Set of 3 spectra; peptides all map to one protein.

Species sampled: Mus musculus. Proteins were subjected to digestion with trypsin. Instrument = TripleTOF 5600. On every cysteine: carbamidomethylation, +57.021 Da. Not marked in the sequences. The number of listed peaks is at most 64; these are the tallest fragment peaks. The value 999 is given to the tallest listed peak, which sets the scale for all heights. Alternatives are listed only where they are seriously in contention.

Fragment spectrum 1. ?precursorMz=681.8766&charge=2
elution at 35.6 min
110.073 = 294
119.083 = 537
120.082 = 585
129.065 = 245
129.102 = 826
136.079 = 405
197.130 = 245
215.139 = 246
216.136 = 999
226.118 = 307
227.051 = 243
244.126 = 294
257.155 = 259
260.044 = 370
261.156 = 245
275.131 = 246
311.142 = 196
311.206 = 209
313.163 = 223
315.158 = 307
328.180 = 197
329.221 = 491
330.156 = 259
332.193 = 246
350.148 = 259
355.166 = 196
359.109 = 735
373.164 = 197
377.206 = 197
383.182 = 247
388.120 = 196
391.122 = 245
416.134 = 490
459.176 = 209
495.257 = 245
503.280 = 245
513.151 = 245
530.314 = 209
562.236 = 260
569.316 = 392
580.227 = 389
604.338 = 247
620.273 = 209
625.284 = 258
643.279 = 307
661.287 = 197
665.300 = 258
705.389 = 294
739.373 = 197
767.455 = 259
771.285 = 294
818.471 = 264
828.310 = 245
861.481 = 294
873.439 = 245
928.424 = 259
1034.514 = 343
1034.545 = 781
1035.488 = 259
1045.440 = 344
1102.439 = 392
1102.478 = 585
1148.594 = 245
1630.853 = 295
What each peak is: y2 +NK 261.16, y4 +EI 503.28, y5 +T 604.34, y6 +T 705.39, y7 +L 818.47, y9 +SE 1034.55, b2 +SK 216.14, b3 +I 329.22, b9++ 495.26, y1-H2O 129.10, y2-NH3 244.13, b3-H2O 311.21
Possible sequences:
  SKISELTTEINK (99%)

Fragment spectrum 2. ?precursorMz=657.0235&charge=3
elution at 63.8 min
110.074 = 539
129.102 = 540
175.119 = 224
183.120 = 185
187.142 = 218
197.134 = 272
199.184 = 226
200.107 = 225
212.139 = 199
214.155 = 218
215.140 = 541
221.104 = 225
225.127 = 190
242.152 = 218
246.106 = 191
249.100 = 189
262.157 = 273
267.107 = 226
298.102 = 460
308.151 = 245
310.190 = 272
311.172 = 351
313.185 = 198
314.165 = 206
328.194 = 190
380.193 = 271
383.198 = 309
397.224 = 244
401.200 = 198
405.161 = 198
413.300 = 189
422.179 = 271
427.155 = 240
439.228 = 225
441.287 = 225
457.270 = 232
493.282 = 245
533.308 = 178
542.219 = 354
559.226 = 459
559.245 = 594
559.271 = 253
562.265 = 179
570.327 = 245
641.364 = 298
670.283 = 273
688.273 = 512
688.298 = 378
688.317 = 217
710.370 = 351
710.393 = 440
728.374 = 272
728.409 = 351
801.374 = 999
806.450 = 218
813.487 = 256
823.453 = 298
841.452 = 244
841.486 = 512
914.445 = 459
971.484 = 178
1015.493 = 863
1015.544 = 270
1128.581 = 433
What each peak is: y1 +R 175.12, y3 +CS 422.18, y4 +H 559.25, y5 +E 688.27, y6 +L 801.37, y7 +L 914.45, y8 +T 1015.49, y9 +I 1128.58, b3 +KAQ 328.19, b4 +I 441.29, b5 +E 570.33, b6 +A 641.36, b8 +SI 841.49, y3-NH3 405.16, y4-NH3 542.22, y5-H2O 670.28, b3-H2O 310.19, b3-NH3 311.17, b4-H2O++ 212.14, b7-H2O 710.39, b8-H2O 823.45, a8 813.49, internal-IT-CO 187.14, internal-QI-CO 214.16, internal-IT 215.14, internal-QI 242.15, internal-EH-H2O 249.10, internal-EH 267.11, internal-AQI 313.19, internal-LEH 380.19, internal-IEAS 401.20
Possible sequences:
  KAQIEASIITLLEHCSR (99%)

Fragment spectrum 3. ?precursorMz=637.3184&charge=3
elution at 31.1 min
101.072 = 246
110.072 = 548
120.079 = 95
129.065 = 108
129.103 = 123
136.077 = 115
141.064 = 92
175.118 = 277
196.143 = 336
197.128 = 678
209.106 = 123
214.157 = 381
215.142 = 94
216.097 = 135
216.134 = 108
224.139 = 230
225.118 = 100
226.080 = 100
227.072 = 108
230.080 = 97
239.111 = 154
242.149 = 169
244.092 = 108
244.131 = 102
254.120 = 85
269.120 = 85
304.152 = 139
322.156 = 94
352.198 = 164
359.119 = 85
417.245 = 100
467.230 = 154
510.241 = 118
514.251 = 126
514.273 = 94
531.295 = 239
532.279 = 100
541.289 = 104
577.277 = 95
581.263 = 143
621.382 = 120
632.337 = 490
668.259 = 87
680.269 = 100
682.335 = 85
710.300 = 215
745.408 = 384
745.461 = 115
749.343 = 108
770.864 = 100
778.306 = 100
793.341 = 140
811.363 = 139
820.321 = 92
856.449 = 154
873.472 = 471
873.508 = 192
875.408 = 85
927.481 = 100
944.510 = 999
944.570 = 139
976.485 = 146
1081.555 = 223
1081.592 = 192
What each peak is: y1 +R 175.12, y3 +LE 417.25, y4 +N 531.30, y5 +T 632.34, y6 +L 745.41, y7 +Q 873.47, y8 +A 944.51, y9 +H 1081.59, y9++ 541.29, y13++ 770.86, y13+++ 514.25, b2 +QL 242.15, y7-NH3 856.45, y8-NH3 927.48, y9-H2O++ 532.28, b2-H2O 224.14, b3-H2O 352.20, b4-H2O 467.23, b5-H2O 581.26, b6-H2O 710.30, b7-H2O 811.36, b9-H2O++ 510.24, a1 101.07, a2 214.16, internal-TN 216.10, internal-TH 239.11, internal-QD 244.09, internal-DNE 359.12, imm(H) 110.07
Possible sequences:
  QLQDNETHAQLTNLER (99%)

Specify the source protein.
Intraflagellar transport protein 74 homolog (Ift74, Q8BKE9).

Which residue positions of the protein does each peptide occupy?
SKISELTTEINK (103-114), KAQIEASIITLLEHCSR (386-402), QLQDNETHAQLTNLER (532-547).

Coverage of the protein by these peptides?
45 of 600 residues, which is 8%.